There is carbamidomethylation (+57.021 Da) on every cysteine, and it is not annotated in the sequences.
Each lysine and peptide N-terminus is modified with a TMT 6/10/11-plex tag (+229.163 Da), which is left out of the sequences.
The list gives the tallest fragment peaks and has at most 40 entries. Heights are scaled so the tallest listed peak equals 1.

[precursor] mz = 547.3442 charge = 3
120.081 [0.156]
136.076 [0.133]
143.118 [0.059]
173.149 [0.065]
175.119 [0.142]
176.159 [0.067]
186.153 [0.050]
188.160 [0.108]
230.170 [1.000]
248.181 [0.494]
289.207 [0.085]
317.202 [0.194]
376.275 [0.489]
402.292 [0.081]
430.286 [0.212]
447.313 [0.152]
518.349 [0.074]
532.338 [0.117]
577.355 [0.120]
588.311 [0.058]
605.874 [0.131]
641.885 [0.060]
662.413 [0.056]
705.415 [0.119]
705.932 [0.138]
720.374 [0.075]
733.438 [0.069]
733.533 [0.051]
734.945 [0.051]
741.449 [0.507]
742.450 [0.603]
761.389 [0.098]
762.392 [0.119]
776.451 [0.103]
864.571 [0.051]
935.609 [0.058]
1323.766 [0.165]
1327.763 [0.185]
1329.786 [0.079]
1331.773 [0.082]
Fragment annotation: 120.081 [immonium F] | 230.170 [cleaved tag] | 289.207 [a1] | 317.202 [b1] | 376.275 [y1] | 402.292 [a2] | 430.286 [b2] | 532.338 [y5²⁺] | 577.355 [b3] | 605.874 [y6²⁺] | 662.413 [y7²⁺] | 705.415 [b4] | 733.533 [y2] | 776.451 [b5] | 864.571 [y3] | 935.609 [y4]
Hits:
#1 SLFQAMKK, probability 0.99
Mods: only the fixed ones
Formula: C67[13C]12H133N14[15N]3O17S
Theoretical neutral mass: 1639.0100 Da
Precursor error: +0.5 ppm
Bonds covered: 7 of 7
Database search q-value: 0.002
From protein: Plectin (PLEC, Q15149)
Observed mass: 1639.011 Da
Order taken from the database: none

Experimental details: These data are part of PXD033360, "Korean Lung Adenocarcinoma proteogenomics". The sample comes from Homo sapiens. Sample conditions: material: lung tissue; clinical group: never-smoker lung adenocarcinoma without EGFR or ALK alteration; extract: tryptic peptides, high-pH reversed-phase fraction, global proteome; fraction: 10. Digested with trypsin. The fragmentation method was HCD, and the measurements were made on Q Exactive.